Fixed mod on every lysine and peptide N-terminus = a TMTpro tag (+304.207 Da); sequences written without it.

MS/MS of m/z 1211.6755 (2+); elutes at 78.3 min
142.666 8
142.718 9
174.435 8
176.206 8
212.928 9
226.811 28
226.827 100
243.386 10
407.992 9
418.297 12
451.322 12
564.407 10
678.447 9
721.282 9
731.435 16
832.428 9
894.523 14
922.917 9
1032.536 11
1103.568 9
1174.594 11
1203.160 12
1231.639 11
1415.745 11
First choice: INQAADDAAGLAISENLK
Assignment confidence: firm, 99%
Chemical formula: C92[13C]14H178N24[15N]4O35; Theoretical neutral mass: 2421.3360 Da; Mass error: +0.2 ppm; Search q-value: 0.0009; Neutral mass: 2421.336 Da; Order taken from the database: N2-A4, A5-D7, L11-A12, S14-E15
Ion assignments: 418.297 b1+; 451.322 y1+; 564.407 y2+; 678.447 y3+; 731.435 b4+; 894.523 y5+; 1032.536 b7+; 1103.568 b8+; 1174.594 b9+; 1203.160 precursor-NH3++; 1231.639 b10+; 1415.745 b12+

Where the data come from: The material is from Bdellovibrio bacteriovorus HD100. Conditions of this sample: strain: HD100 and K-12 MG1655; material: cell pellet; genotype: wild type; medium: Ca/HEPES buffer. The enzyme used for digestion was trypsin. MS/MS acquired on Orbitrap Fusion Lumos.